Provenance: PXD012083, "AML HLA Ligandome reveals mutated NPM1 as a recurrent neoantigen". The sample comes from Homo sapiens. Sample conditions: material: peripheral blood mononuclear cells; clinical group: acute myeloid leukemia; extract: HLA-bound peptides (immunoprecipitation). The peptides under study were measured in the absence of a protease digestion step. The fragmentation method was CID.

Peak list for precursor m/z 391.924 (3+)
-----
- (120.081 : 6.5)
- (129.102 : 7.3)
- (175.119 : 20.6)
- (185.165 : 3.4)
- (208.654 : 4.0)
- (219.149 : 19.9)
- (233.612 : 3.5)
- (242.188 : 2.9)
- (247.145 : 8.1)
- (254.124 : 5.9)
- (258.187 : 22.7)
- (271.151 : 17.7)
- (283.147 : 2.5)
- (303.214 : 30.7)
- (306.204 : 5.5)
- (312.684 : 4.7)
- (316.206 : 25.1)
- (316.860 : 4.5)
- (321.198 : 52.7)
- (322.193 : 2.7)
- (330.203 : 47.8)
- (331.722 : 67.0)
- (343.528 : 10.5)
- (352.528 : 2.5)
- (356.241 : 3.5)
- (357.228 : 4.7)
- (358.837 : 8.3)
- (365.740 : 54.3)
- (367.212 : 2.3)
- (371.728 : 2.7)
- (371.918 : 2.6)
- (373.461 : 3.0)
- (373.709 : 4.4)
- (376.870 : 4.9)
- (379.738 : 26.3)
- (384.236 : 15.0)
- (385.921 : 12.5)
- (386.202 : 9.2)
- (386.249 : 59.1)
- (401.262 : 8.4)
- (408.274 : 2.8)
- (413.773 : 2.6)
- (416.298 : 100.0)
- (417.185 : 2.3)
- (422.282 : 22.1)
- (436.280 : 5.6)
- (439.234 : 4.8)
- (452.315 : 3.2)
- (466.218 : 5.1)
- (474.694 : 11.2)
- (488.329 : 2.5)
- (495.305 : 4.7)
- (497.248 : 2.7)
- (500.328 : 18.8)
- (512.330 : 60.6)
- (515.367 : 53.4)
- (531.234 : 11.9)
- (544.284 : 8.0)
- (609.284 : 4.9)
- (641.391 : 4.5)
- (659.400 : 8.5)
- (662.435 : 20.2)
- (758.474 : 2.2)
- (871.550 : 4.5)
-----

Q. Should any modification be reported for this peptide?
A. None to report.

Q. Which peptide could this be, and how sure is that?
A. NRIKFVIKR (confidence 99%)

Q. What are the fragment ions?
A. 120.081 imm. F, 175.119 y1, 208.654 y3^2+, 219.149 internal FV-CO, 242.188 internal IK, 247.145 internal FV, 254.124 b2-NH3, 258.187 y4^2+, 271.151 b2, 303.214 y2, 321.198 b5-H2O^2+, 330.203 b5^2+, 331.722 y5^2+, 356.241 a3, 367.212 b3-NH3, 379.738 b6^2+, 384.236 b3, 385.921 p-H2O^3+, 386.249 p-NH3^3+, 416.298 y3, 436.280 b7^2+, 452.315 y7^2+, 495.305 b4-NH3, 500.328 b8^2+, 512.330 b4, 515.367 y4, 641.391 b5-H2O, 659.400 b5, 662.435 y5, 758.474 b6, 871.550 b7

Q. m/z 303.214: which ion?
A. At m/z 303.214 the ion is y2, which denotes the last 2 residues (KR), charge 1+.

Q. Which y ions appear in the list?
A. y1, y2, y3, y4, y5 and y7.